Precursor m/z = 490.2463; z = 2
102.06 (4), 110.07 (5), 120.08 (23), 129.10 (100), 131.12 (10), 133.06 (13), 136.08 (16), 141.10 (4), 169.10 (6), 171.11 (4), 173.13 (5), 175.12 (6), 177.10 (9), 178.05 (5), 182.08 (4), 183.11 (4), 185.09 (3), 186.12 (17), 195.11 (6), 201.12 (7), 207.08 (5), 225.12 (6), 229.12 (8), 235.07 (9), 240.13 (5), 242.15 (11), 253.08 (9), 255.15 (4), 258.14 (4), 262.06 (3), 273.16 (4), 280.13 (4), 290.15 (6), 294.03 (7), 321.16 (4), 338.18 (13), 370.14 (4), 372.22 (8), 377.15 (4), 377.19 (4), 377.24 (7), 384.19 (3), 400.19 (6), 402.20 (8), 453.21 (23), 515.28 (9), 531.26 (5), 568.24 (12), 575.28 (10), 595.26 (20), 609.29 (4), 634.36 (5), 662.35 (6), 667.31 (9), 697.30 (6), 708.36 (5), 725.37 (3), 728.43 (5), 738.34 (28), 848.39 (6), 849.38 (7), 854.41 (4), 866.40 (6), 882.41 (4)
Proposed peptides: {"LQAVDDRY": "50%", "IQAVDDRY": "50%"}
Measured neutral mass: 978.478 Da
What each peak is, taking the likeliest candidate:
136.08,immonium Y
182.08,y1
225.12,b2-NH3
242.15,b2
321.16,y2-NH3
338.18,y2
453.21,y3
568.24,y4
667.31,y5
738.34,y6
848.39,y7-H2O
849.38,y7-NH3
866.40,y7

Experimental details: Taxonomy: Caenorhabditis elegans. Digestion protease: chymotrypsin.